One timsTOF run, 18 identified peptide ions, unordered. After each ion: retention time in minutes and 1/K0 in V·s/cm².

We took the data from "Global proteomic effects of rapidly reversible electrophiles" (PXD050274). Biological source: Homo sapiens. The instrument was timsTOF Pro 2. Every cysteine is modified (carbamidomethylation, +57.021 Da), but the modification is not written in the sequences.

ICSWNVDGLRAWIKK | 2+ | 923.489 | 36.5 min | 1.129
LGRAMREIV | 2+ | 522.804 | 23.3 min | 0.874
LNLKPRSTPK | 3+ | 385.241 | 16.0 min | 0.739
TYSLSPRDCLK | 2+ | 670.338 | 24.1 min | 0.986
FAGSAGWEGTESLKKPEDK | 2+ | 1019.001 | 24.4 min | 1.225
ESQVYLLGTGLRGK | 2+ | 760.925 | 30.4 min | 1.062
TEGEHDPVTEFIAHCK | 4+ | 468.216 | 30.0 min | 0.750
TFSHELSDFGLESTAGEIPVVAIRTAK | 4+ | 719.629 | 40.5 min | 0.961
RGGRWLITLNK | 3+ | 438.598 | 27.0 min | 0.769
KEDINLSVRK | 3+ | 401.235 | 18.6 min | 0.706
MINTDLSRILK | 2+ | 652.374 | 34.1 min | 0.976
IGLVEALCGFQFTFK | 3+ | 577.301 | 51.0 min | 0.814
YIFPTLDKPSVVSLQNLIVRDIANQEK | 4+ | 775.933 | 47.4 min | 1.006
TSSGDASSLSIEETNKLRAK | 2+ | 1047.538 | 23.7 min | 1.261
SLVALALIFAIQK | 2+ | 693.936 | 55.3 min | 1.020
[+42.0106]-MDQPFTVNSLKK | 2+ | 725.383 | 33.5 min | 1.033
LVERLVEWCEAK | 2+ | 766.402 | 31.1 min | 1.035
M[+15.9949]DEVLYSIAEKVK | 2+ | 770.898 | 37.6 min | 1.046